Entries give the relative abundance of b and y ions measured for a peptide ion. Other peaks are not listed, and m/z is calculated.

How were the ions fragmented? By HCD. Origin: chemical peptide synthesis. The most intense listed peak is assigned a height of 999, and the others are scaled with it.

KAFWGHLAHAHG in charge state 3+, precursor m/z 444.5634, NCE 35
200.139 -> I=50 [b2]
213.098 -> I=999 [y2]
284.135 -> I=400 [y3]
364.187 -> I=183 [b6(2+)]
371.691 -> I=233 [y7(2+)]
400.202 -> I=183 [y8(2+)]
421.194 -> I=233 [y4]
456.248 -> I=50 [b8(2+)]
492.231 -> I=350 [y5]
493.241 -> I=366 [y9(2+)]
524.777 -> I=83 [b9(2+)]
566.775 -> I=200 [y10(2+)]
590.309 -> I=150 [b5]
602.294 -> I=216 [y11(2+)]
605.315 -> I=350 [y6]
727.367 -> I=133 [b6]
742.374 -> I=117 [y7]
799.396 -> I=333 [y8]
911.489 -> I=67 [b8]
985.475 -> I=117 [y9]

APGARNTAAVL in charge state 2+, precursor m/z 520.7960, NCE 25
132.102 -> I=140 [y1]
169.097 -> I=30 [b2]
231.170 -> I=290 [y2]
302.207 -> I=20 [y3]
334.677 -> I=40 [b7(2+)]
370.196 -> I=310 [b8(2+)]
405.714 -> I=999 [b9(2+)]
455.249 -> I=809 [b10(2+)]
485.277 -> I=120 [y10(2+)]
668.347 -> I=30 [b7]
739.385 -> I=150 [b8]
810.422 -> I=779 [b9]
872.495 -> I=50 [y9]
909.490 -> I=190 [b10]

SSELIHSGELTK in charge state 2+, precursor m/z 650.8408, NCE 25
147.113 -> I=260 [y1]
175.071 -> I=90 [b2]
248.160 -> I=190 [y2]
304.114 -> I=460 [b3]
361.245 -> I=130 [y3]
386.203 -> I=90 [y7(2+)]
417.198 -> I=709 [b4]
442.745 -> I=100 [y8(2+)]
490.287 -> I=30 [y4]
499.287 -> I=220 [y9(2+)]
530.282 -> I=220 [b5]
547.309 -> I=160 [y5]
563.809 -> I=280 [y10(2+)]
577.788 -> I=30 [b11(2+)]
607.325 -> I=130 [y11(2+)]
634.341 -> I=500 [y6]
667.341 -> I=240 [b6]
754.373 -> I=90 [b7]
771.400 -> I=999 [y7]
884.484 -> I=360 [y8]
940.437 -> I=90 [b9]
997.568 -> I=110 [y9]
1053.521 -> I=100 [b10]
1126.610 -> I=40 [y10]
1154.569 -> I=80 [b11]

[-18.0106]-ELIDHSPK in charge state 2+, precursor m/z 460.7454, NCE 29
147.113 -> I=250 [y1]
225.123 -> I=100 [b2]
234.632 -> I=140 [y4(2+)]
244.166 -> I=569 [y2]
292.145 -> I=300 [y5(2+)]
331.198 -> I=739 [y3]
338.207 -> I=140 [b3]
348.687 -> I=689 [y6(2+)]
405.229 -> I=80 [y7(2+)]
468.257 -> I=579 [y4]
583.283 -> I=999 [y5]
590.293 -> I=280 [b5]
677.325 -> I=370 [b6]
696.367 -> I=220 [y6]
774.378 -> I=90 [b7]